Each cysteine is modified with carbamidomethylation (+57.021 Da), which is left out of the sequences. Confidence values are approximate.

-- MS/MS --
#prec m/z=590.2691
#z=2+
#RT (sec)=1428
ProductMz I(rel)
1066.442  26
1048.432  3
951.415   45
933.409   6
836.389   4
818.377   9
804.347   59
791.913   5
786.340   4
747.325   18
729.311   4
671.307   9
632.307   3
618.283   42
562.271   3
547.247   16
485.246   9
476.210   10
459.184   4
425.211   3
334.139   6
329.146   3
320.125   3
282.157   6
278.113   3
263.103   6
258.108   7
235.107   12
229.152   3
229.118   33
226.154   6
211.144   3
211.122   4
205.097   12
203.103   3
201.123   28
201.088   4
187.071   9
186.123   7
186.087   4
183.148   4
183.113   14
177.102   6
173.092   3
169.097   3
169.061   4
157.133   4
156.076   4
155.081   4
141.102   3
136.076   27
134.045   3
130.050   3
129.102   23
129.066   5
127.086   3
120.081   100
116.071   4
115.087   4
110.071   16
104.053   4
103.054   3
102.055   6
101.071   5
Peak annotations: 102.06: imm E | 120.08: imm F | 134.05: y1 | 169.06: int(GE-18) | 173.09: int(EA-28) | 177.10: int(FG-28) | 187.07: int(GE) | 201.09: int(EA) | 201.12: a2 | 205.10: int(FG) | 229.12: b2 | 235.11: int(DF-28) | 258.11: int(GEA) | 263.10: int(DF) | 320.13: int(DFG) | 329.15: int(GEAA) | 334.14: int(FGE) | 459.18: y4-17 | 476.21: y4 | 547.25: y5 | 618.28: y6 | 729.31: y7-18 | 747.33: y7 | 786.34: y8-18 | 804.35: y8 | 933.41: y9-18 | 951.42: y9 | 1048.43: y10-18 | 1066.44: y10
Match: IDFGEAARADD, high, 99%
Mods: none | Precursor mass error: +2.8 ppm | Intensity explained: 69% | From protein: Guanine nucleotide-binding protein G(i) subunit alpha-3 (GNAI3, P08754) | Protein positions: 93-103 | Precursor neutral mass: 1178.524 Da | Residues whose order the peaks leave open: R8-D10

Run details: This one is from Homo sapiens. Recorded for this sample: strain: EBV-transformed B-lymphoblastoid cell line; material: cells; medium: RPMI with 10% fetal calf serum; extract: HLA-DQ bound peptides, anti-DQ affinity purification and acid elution; method: nano-LC C18, Q Exactive data-dependent acquisition, positive mode. Fragment ions were generated by HCD.